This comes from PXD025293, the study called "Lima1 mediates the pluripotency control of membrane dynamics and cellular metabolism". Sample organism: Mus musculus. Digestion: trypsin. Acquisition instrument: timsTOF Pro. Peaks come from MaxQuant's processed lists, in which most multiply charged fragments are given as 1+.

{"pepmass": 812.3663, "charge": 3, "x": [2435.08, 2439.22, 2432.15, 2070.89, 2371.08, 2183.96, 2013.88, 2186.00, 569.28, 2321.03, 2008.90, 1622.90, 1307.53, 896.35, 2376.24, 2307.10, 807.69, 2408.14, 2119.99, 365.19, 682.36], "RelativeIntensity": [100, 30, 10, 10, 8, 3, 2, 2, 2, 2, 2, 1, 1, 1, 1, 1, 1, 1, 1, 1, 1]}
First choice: GGHIGFLEGLM(+15.99)PWQHC(+57.02)YM(+15.99)NR
Probability: 0.90
Close rivals: -
Mods: oxidation on M11, carbamidomethylation on C16 and oxidation on M18; Calculated mass: 2434.0769 Da; Error: +0.1 ppm; Explained intensity: 68%; Bonds covered: 8 of 19; From protein: Protein ABHD1 (Abhd1, Q9QZC8); Position in protein: 364-383; Neutral mass: 2434.077 Da; Residues the ladder does not order: E8-M11, P12-Q14, H15-R20
Fragment ions:
b4	365.19
b6	569.28
b7	682.36
y6	896.35
y9	1307.53
y15	2013.88
y16	2070.89
y17-CH4SO	2119.99
y17	2183.96
y18	2321.03
prec	2435.08